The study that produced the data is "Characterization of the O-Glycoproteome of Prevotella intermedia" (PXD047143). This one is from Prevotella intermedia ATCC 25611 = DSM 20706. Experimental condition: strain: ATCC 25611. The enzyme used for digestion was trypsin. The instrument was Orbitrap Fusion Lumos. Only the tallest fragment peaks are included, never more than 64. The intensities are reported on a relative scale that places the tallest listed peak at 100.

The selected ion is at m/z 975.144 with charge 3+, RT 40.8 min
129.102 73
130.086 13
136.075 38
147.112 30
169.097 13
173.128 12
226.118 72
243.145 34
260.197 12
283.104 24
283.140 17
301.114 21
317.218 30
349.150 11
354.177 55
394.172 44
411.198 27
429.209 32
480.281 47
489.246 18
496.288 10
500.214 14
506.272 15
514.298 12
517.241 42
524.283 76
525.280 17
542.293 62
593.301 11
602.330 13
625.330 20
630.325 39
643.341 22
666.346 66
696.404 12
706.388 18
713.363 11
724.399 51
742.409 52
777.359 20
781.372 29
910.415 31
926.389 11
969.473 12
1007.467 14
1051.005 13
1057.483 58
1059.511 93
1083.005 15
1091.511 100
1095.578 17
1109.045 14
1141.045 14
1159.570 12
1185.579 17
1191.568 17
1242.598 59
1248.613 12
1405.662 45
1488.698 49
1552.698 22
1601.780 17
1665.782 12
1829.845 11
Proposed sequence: EGNKITVPAGQYIM(+15.99)YGKFEDGEYGIK, probability 99%
Mods: oxidation on M14
Theoretical neutral mass: 2922.4110 Da
Bond coverage: 20 of 25
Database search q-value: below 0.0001
Observed mass: 2922.410 Da
Fragment annotation:
| m/z | ion |
|---|---|
| 129.102 | y1-H2O |
| 130.086 | y1-NH3 |
| 136.075 | imm Y |
| 147.112 | y1 |
| 169.097 | int PA |
| 226.118 | int PAG |
| 243.145 | int NK |
| 260.197 | y2 |
| 283.104 | b3-H2O |
| 301.114 | b3 |
| 317.218 | y3 |
| 349.150 | int GQY |
| 354.177 | int PAGQ |
| 411.198 | b4-H2O |
| 429.209 | b4 |
| 480.281 | y4 |
| 514.298 | a5 |
| 517.241 | int PAGQY |
| 524.283 | b5-H2O |
| 542.293 | b5 |
| 625.330 | b6-H2O |
| 630.325 | int PAGQYI |
| 643.341 | b6 |
| 666.346 | y6 |
| 724.399 | b7-H2O |
| 742.409 | b7 |
| 781.372 | y7 |
| 910.415 | y8 |
| 969.473 | precursor-NH3+++ |
| 1007.467 | y17++ |
| 1057.483 | y9 |
| 1059.511 | y19-CH4SO++ |
| 1083.005 | y19-NH3++ |
| 1091.511 | y19++ |
| 1095.578 | b11 |
| 1109.045 | y20-CH4SO++ |
| 1141.045 | y20++ |
| 1159.570 | y21-CH4SO++ |
| 1185.579 | y10 |
| 1191.568 | y21++ |
| 1242.598 | y11 |
| 1405.662 | y12 |
| 1488.698 | y13-CH4SO |
| 1552.698 | y13 |
| 1601.780 | y14-CH4SO |
| 1665.782 | y14 |